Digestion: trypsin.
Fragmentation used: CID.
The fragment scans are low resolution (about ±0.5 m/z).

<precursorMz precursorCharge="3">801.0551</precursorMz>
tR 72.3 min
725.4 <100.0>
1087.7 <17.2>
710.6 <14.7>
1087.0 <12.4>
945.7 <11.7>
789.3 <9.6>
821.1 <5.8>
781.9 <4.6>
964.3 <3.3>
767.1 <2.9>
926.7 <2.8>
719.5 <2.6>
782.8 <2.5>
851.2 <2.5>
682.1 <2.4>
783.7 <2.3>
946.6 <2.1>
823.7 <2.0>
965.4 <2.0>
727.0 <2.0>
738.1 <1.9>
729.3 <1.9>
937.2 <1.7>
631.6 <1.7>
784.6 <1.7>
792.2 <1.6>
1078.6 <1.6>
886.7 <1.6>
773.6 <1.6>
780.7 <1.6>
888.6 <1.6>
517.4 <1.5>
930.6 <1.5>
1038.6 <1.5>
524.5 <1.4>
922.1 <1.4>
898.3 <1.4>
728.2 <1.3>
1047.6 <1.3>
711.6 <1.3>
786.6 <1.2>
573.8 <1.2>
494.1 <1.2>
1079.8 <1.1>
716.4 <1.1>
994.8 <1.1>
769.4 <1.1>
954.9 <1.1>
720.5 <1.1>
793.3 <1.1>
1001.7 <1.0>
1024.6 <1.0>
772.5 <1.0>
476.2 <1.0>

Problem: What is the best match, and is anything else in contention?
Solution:
- EVPSVDELLGTDLPEDEEMRK	very high

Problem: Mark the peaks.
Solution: y11²⁺ 682.1; y12²⁺ 710.6; y19³⁺ 725.4; y13²⁺ 767.1; y6-H2O or b15-H2O²⁺ 789.3; y14²⁺ 823.7; y16²⁺ 945.7; y19²⁺ 1087.0

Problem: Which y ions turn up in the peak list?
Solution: y11, y12, y13, y14, y16 and y19.